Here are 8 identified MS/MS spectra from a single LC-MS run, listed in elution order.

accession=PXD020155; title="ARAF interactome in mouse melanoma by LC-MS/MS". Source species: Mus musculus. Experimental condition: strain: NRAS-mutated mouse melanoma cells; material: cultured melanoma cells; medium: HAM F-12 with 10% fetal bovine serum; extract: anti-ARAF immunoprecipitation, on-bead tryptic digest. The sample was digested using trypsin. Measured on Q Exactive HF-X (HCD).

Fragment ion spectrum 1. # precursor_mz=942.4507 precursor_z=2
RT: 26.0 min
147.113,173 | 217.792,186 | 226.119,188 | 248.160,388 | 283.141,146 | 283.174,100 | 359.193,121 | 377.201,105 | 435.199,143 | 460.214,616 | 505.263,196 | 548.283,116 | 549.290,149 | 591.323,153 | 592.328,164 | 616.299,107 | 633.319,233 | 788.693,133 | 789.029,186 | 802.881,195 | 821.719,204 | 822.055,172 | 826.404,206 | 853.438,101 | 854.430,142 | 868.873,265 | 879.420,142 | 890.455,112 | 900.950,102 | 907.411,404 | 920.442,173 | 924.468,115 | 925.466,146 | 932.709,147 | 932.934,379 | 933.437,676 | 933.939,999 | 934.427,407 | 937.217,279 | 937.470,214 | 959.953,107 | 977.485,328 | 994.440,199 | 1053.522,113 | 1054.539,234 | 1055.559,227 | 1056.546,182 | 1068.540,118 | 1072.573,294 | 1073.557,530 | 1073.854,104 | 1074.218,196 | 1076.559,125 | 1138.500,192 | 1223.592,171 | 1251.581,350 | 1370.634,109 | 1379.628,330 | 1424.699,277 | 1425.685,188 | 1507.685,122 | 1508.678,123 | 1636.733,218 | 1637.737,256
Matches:
* RSTDSSSSVSGSLQQETK (confident)
Calculated monoisotopic mass: 1882.8868 Da
Explained intensity: 48%
Bonds covered: 10 of 17
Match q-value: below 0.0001
Stretches of unproven order: R1-D4, G11-S12
Annotation: y1 (147.113) | y2 (248.160) | y3-18 (359.193) | y3 (377.201) | b4 (460.214) | y4 (505.263) | y5-17 (616.299) | y5 (633.319) | a9 (879.420) | y8 (890.455) | b9 (907.411) | precursor-18^2 (933.437) | precursor-17^2 (933.939) | y9 (977.485) | b10 (994.440) | y10 (1076.559) | b12 (1138.500) | b13 (1251.581) | b14 (1379.628) | y14 (1424.699) | b15 (1507.685) | b15 iso1 (1508.678) | b16 (1636.733) | b16 iso1 (1637.737)

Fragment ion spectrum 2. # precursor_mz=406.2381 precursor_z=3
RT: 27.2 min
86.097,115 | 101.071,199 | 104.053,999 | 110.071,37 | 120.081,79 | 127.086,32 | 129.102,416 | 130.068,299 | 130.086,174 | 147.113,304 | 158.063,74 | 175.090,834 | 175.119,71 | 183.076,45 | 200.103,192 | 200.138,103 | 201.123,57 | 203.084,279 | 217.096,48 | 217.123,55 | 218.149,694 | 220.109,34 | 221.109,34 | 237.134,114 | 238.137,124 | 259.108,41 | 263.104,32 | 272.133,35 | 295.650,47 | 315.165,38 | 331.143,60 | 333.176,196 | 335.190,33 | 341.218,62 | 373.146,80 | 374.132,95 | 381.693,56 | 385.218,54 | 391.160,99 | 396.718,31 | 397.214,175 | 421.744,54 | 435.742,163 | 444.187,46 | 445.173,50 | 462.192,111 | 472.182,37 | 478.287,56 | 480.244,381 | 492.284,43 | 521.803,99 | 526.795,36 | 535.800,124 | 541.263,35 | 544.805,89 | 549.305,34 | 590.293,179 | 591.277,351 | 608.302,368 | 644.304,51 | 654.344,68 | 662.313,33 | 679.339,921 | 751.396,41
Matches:
* RDLISREISK (probable)
Calculated monoisotopic mass: 1215.6935 Da
Explained intensity: 15%
Bonds covered: 5 of 9
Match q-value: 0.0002
Stretches of unproven order: R1-D2, I4-E7
Annotation: Imm-L/I (86.097) | y1-18 (129.102) | y1-17 (130.086) | y1 (147.113) | b2 (272.133) | b3 (385.218) | b7^2 (435.742) | b8^2 (492.284) | b9-18^2 (526.795) | b9^2 (535.800)
Likely also present: MAQFDAK [z=2] - b2 (203.084) | y2 (218.149) | b3 (331.143) | y3 (333.176) | y4 (480.244) | y5 (608.302) | y6 (679.339)

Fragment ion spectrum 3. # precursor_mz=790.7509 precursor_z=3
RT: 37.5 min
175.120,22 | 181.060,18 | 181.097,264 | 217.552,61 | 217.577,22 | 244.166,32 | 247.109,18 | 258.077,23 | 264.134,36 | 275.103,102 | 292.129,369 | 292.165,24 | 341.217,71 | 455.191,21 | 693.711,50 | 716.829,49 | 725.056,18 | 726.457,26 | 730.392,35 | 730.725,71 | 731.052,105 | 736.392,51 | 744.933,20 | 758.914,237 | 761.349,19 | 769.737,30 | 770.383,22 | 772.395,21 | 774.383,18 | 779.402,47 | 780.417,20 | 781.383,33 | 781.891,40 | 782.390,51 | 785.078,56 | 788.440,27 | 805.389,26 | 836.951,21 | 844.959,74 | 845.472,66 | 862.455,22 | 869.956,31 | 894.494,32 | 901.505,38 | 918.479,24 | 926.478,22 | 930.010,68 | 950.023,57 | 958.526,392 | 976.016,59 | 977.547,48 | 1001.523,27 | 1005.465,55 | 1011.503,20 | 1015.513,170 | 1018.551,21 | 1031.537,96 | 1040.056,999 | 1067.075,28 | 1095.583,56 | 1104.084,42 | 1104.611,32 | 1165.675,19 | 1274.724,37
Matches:
* YQYGGLNSGRPVTPPRTANPPK (probable)
Calculated monoisotopic mass: 2369.2240 Da
Explained intensity: 61%
Bonds covered: 10 of 21
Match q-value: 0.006
Stretches of unproven order: N7-R10, P11-T13, P14-N19, P21-K22
Annotation: y2 (244.166) | a2 (264.134) | b2-17 (275.103) | b2 (292.129) | y3 (341.217) | b3 (455.191) | y20^3 (693.711) | y21^3 (736.392) | precursor-17^3 (785.078) | y16^2 (844.959) | y17^2 (901.505) | y18^2 (930.010) | y19-17^2 (950.023) | y19^2 (958.526) | y9 (977.547) | b19^2 (1015.513) | y20-17^2 (1031.537) | y20^2 (1040.056) | y21-17^2 (1095.583) | y21^2 (1104.084) | y12 (1274.724)

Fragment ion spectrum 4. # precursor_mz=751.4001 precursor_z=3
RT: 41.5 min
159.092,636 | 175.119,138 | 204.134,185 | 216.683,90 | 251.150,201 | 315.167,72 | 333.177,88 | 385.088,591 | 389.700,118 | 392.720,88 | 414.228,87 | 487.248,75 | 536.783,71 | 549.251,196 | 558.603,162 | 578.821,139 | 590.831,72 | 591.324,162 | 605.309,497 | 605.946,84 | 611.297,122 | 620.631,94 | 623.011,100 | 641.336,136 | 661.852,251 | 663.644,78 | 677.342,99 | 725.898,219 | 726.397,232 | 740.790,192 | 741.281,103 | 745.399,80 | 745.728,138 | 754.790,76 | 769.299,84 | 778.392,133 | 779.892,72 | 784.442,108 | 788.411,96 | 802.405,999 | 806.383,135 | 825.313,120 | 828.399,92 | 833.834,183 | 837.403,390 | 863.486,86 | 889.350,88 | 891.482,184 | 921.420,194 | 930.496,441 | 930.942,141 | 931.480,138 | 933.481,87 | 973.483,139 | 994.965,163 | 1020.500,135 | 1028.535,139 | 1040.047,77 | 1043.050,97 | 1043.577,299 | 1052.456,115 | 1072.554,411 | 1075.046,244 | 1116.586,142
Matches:
* SVSRNPFANVHLKPTVTNDR (probable)
Calculated monoisotopic mass: 2251.1822 Da
Explained intensity: 38%
Bonds covered: 8 of 19
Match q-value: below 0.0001
Stretches of unproven order: S1-P6, A8-N9, P14-D19
Annotation: y1 (175.119) | internal-VTN (315.167) | b9^2 (487.248) | b10^2 (536.783) | y10^2 (590.831) | b11^2 (605.309) | b6 (641.336) | b12^2 (661.852) | b13^2 (725.898) | b13^2 iso1 (726.397) | precursor-18^3 (745.399) | precursor-17^3 (745.728) | b7 (788.411) | y7 (802.405) | y8 (930.496) | b9 (973.483) | y9 (1043.577) | b10 (1072.554)

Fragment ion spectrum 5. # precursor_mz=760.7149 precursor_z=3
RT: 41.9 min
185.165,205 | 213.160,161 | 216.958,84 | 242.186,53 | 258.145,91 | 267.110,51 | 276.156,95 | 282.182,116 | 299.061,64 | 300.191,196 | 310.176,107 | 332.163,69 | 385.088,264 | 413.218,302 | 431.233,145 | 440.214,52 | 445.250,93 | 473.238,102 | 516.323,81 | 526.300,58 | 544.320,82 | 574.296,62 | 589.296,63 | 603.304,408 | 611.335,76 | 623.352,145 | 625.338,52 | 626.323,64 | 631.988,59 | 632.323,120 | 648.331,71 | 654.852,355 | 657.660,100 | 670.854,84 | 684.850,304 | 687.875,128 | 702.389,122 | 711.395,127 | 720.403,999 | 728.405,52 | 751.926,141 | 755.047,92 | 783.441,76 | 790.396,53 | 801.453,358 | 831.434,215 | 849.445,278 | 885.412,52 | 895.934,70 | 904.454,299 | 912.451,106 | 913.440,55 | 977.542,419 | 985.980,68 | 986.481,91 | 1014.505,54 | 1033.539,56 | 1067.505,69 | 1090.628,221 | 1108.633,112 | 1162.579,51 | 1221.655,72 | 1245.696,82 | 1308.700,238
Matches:
* RNPRPATYQFHPNLDYYK (probable)
Calculated monoisotopic mass: 2279.1236 Da
Explained intensity: 15%
Bonds covered: 5 of 17
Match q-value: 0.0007
Stretches of unproven order: R1-H11, P12-N13, L14-D15
Annotation: y2 (310.176) | y3 (473.238) | b11^2 (684.850) | precursor-17^3 (755.047) | b13^2 (790.396) | b15-17^2 (895.934) | b15^2 (904.454) | y7 (912.451) | b16^2 (985.980) | b16^2 iso1 (986.481) | b17^2 (1067.505)
Likely also present: VLSMLKEPPLHEK [z=2] - b2 (213.160) | y2 (276.156) | b3 (300.191) | b4 (431.233) | y4 (526.300) | y5 (623.352) | y6 (720.403) | b7 (801.453) | y7 (849.445) | y8 (977.542) | y9 (1090.628) | b11 (1245.696) | y11 (1308.700)

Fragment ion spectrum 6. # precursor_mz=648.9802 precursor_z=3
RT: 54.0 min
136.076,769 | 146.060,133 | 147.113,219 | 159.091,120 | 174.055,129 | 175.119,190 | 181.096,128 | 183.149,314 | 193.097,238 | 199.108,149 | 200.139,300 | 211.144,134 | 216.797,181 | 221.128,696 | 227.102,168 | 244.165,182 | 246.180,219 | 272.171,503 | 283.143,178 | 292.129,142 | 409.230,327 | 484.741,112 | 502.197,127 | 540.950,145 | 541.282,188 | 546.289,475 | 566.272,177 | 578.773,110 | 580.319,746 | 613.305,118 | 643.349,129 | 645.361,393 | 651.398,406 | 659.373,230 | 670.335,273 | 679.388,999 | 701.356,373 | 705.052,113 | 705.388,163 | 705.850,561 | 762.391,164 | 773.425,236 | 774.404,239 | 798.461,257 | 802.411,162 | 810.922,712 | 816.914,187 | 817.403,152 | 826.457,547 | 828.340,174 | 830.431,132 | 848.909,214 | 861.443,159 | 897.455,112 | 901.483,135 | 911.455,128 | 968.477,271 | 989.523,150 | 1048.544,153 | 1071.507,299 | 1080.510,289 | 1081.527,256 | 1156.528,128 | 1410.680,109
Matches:
* TFPEM(ox)QFFQQENVRK (probable)
Calculated monoisotopic mass: 1943.9200 Da
Explained intensity: 14%
Bonds covered: 6 of 14
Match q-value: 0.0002
Stretches of unproven order: T1-F2, P3-F7, E11-R14
Annotation: y1 (147.113) | a2 (221.128) | y13^3 (566.272) | y5 (645.361) | y6 (773.425) | y13-64^2 (816.914) | y13^2 (848.909) | y7 (901.483) | y8 (1048.544)

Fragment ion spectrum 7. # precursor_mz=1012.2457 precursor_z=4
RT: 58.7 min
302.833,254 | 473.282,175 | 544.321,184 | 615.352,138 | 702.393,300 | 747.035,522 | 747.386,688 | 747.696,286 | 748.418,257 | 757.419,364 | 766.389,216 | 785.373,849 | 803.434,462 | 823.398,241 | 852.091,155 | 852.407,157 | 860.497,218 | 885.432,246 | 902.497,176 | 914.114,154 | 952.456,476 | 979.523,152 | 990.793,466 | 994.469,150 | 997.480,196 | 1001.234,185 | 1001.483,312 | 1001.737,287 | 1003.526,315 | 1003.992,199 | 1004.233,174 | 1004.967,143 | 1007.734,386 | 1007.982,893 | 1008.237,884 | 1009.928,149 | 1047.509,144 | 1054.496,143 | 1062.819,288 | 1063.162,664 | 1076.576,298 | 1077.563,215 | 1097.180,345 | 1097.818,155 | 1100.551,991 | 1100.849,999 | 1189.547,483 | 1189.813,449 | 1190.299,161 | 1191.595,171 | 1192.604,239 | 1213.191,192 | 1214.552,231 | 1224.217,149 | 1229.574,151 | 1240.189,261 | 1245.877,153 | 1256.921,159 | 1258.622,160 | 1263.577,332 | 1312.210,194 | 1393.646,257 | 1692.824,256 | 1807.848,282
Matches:
* RTGTIVEERVNRPGWNEEDDISVSDDSELPTSTTLK (probable)
Calculated monoisotopic mass: 4044.9512 Da
Explained intensity: 43%
Bonds covered: 10 of 35
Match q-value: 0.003
Stretches of unproven order: R1-T2, G3-E7, E8-D19, I21-S22, S27-E28, L29-K36
Annotation: b19^3 (747.035) | b7 (757.419) | b20^3 (785.373) | b22^3 (852.091) | y8 (860.497) | b24^3 (914.114) | b25^3 (952.456) | b26^3 (990.793) | precursor-18^4 (1007.734) | precursor-17^4 (1007.982) | precursor-17^4 iso1 (1008.237) | b28^3 (1062.819) | b28^3 iso1 (1063.162) | y10 (1076.576) | y29^3 (1097.180) | y11 (1191.595) | y11 iso1 (1192.604) | y34^3 (1263.577) | y13 (1393.646) | y16 (1692.824) | y17 (1807.848)

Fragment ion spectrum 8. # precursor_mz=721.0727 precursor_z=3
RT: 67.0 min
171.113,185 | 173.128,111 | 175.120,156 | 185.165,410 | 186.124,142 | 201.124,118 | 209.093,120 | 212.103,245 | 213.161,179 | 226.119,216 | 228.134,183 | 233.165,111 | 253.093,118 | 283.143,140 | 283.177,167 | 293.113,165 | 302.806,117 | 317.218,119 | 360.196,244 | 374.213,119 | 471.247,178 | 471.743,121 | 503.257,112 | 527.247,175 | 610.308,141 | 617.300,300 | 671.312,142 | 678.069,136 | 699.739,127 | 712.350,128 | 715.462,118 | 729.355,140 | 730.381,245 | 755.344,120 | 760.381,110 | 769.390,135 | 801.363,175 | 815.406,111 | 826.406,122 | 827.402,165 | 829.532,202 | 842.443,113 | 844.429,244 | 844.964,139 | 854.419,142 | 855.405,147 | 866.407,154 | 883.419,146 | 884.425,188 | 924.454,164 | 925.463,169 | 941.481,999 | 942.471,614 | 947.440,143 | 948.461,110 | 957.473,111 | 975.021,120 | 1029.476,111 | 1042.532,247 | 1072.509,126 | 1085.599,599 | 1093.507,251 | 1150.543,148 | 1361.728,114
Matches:
* LVM(ox)LKEMDKDLNSVVIAVK (probable)
Calculated monoisotopic mass: 2160.1898 Da
Explained intensity: 16%
Bonds covered: 6 of 18
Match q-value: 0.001
Stretches of unproven order: L1-V2, K5-D10, L11-N12, S13-I16, A17-K19
Annotation: a2 (185.165) | b2 (213.161) | y3 (317.218) | b3 (360.196) | b10^2 (610.308) | precursor-64^3 (699.739) | y7 (715.462) | b7-17 (844.429) | y15^2 (844.964) | y17^2 (975.021)